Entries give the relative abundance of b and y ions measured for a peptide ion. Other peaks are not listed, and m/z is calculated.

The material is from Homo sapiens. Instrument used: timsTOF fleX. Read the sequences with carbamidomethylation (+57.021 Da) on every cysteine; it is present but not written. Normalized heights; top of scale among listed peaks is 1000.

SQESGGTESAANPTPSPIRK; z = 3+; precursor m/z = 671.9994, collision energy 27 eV
	{216.098, 835} <b2>
	{345.140, 553} <b3>
	{349.221, 932} <y6^2+>
	{513.351, 660} <y4>
	{540.812, 641} <y10^2+>
	{619.846, 825} <y12^2+>
	{647.263, 602} <b7>
	{697.436, 757} <y6>
	{791.913, 689} <y16^2+>
	{798.483, 543} <y7>
	{835.429, 1000} <y17^2+>
	{895.536, 825} <y8>
	{899.950, 825} <y18^2+>
	{934.375, 495} <b10>
	{934.443, 650} <b19^2+>
	{1005.412, 1000} <b11>
	{1009.579, 447} <y9>
	{1119.455, 854} <b12>

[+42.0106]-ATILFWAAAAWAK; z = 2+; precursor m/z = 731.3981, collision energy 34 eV
	{328.187, 509} <b3>
	{441.271, 718} <b4>
	{588.339, 782} <b5>
	{1021.525, 1000} <y9>
	{1134.609, 500} <y10>
	{1247.693, 464} <y11>
	{1315.683, 809} <b12>

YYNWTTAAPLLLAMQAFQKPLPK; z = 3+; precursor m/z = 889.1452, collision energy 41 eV
	{454.302, 532} <y4>
	{686.394, 789} <y12^2+>
	{710.456, 413} <y6>
	{848.005, 615} <y15^2+>
	{900.389, 138} <b7>
	{919.042, 697} <y17^2+>
	{928.561, 183} <y8>
	{969.566, 1000} <y18^2+>
	{971.426, 615} <b8>
	{1020.090, 807} <y19^2+>
	{1113.129, 615} <y20^2+>
	{1170.151, 835} <y21^2+>

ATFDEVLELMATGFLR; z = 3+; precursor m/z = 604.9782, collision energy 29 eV
	{435.271, 306} <y3>
	{492.293, 865} <y4>
	{593.341, 741} <y5>
	{663.298, 488} <b6>
	{664.378, 1000} <y6>
	{776.383, 229} <b7>
	{795.418, 424} <y7>
	{905.425, 559} <b8>
	{908.502, 523} <y8>
	{1018.509, 335} <b9>
	{1037.545, 124} <y9>
	{1149.550, 312} <b10>

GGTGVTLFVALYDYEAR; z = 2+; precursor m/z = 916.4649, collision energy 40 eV
	{372.188, 648} <b5>
	{375.199, 640} <y3>
	{473.235, 448} <b6>
	{538.262, 600} <y4>
	{586.320, 592} <b7>
	{653.289, 440} <y5>
	{733.388, 1000} <b8>
	{816.352, 568} <y6>
	{832.456, 752} <b9>
	{903.493, 272} <b10>
	{929.436, 632} <y7>
	{1000.473, 768} <y8>
	{1016.578, 248} <b11>
	{1099.542, 552} <y9>
	{1179.641, 384} <b12>
	{1246.610, 416} <y10>
	{1359.694, 352} <y11>
	{1460.742, 344} <y12>
	{1616.832, 408} <y14>

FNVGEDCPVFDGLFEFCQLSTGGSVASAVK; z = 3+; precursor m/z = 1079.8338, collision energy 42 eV
	{361.187, 419} <b3>
	{404.250, 1000} <y4>
	{475.287, 496} <y5>
	{547.251, 620} <b5>
	{574.356, 419} <y6>
	{602.830, 589} <y13^2+>
	{661.388, 326} <y7>
	{662.278, 527} <b6>
	{682.846, 651} <y14^2+>
	{718.409, 380} <y8>
	{756.380, 729} <y15^2+>
	{775.431, 604} <y9>
	{820.901, 535} <y16^2+>
	{822.309, 698} <b7>
	{876.479, 860} <y10>
	{894.435, 698} <y17^2+>
	{963.511, 403} <y11>
	{979.488, 271} <y19^2+>
	{1018.430, 721} <b9>
	{1037.001, 558} <y20^2+>
	{1076.595, 333} <y12>
	{1110.536, 504} <y21^2+>
	{1165.498, 233} <b10>
	{1204.653, 566} <y13>
	{1208.596, 403} <y23^2+>
	{1280.525, 341} <b11>
	{1346.125, 481} <y25^2+>
	{1439.157, 690} <y27^2+>
	{1450.631, 612} <b13>
	{1511.752, 279} <y15>

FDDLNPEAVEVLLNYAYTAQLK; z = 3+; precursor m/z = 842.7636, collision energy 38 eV
	{378.130, 534} <b3>
	{459.293, 912} <y4>
	{491.214, 331} <b4>
	{560.340, 1000} <y5>
	{592.819, 493} <y10^2+>
	{605.257, 642} <b5>
	{649.361, 473} <y11^2+>
	{702.309, 419} <b6>
	{723.404, 723} <y6>
	{794.441, 926} <y7>
	{831.352, 95} <b7>
	{902.389, 358} <b8>
	{957.504, 426} <y8>
	{961.517, 567} <y17^2+>
	{1001.457, 68} <b9>
	{1071.547, 392} <y9>
	{1130.500, 432} <b10>
	{1184.631, 155} <y10>
	{1229.568, 635} <b11>
	{1297.715, 351} <y11>
	{1342.652, 74} <b12>
	{1396.783, 257} <y12>
	{1525.826, 230} <y13>

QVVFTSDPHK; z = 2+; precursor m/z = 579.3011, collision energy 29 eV
	{381.224, 932} <y3>
	{474.271, 432} <b4>
	{496.251, 265} <y4>
	{583.283, 333} <y5>
	{684.331, 426} <y6>
	{777.378, 457} <b7>
	{831.400, 629} <y7>
	{930.468, 1000} <y8>
	{1029.536, 296} <y9>

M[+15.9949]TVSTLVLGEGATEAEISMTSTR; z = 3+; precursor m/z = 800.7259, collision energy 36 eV
	{249.090, 505} <b2>
	{464.246, 585} <y4>
	{536.238, 234} <b5>
	{595.287, 356} <y5>
	{613.290, 633} <y11^2+>
	{648.809, 138} <y12^2+>
	{649.323, 207} <b6>
	{677.319, 367} <y13^2+>
	{682.319, 149} <y6>
	{748.391, 271} <b7>
	{770.351, 452} <y15^2+>
	{795.403, 298} <y7>
	{861.475, 1000} <b8>
	{918.496, 335} <b9>
	{924.445, 383} <y8>
	{995.483, 633} <y9>
	{1047.539, 346} <b10>
	{1104.561, 234} <b11>
	{1124.525, 394} <y10>
	{1225.573, 303} <y11>
	{1276.645, 197} <b13>
	{1296.610, 266} <y12>
	{1353.631, 59} <y13>
	{1605.768, 282} <b16>

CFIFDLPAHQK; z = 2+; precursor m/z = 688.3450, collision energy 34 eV
	{308.106, 1000} <b2>
	{412.230, 596} <y3>
	{421.190, 640} <b3>
	{483.267, 448} <y4>
	{580.320, 713} <y5>
	{683.286, 500} <b5>
	{693.404, 551} <y6>
	{796.370, 478} <b6>
	{808.431, 610} <y7>
	{955.500, 316} <y8>
	{1068.584, 485} <y9>